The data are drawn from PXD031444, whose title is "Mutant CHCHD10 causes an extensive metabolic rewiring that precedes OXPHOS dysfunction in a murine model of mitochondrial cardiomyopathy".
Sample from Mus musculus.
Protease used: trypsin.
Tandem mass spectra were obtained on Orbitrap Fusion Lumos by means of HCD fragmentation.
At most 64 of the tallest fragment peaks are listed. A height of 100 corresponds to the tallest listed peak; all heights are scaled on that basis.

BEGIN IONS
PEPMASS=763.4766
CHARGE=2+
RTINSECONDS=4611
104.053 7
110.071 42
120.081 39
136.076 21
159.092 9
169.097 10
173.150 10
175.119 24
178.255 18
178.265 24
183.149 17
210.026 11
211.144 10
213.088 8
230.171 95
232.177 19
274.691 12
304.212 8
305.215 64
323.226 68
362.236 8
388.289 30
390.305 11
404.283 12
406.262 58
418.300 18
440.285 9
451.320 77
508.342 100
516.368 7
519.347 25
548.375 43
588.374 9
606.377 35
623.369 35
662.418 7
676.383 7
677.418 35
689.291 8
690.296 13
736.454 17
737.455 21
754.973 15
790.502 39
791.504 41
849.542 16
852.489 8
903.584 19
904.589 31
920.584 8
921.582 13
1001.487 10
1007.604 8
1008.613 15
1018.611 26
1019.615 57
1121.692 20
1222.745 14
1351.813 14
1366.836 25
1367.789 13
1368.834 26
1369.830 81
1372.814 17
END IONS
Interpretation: (+304.21)-TLSALLDGK(+304.21)
Confidence: 0.50
Runners-up: (+304.21)-TLSALIDGK(+304.21) (prob. 0.50)
Neutral mass: 1524.939 Da
Peak assignments, taking the likeliest candidate:
* 451.32 = y1
* 508.34 = y2
* 623.37 = y3
* 736.45 = y4
* 849.54 = y5
* 1007.60 = y7
* 406.26 = b1
* 519.35 = b2
* 606.38 = b3
* 677.42 = b4
* 790.50 = b5
* 903.58 = b6
* 1018.61 = b7
* 588.37 = b3-H2O
* 305.22 = cleaved tag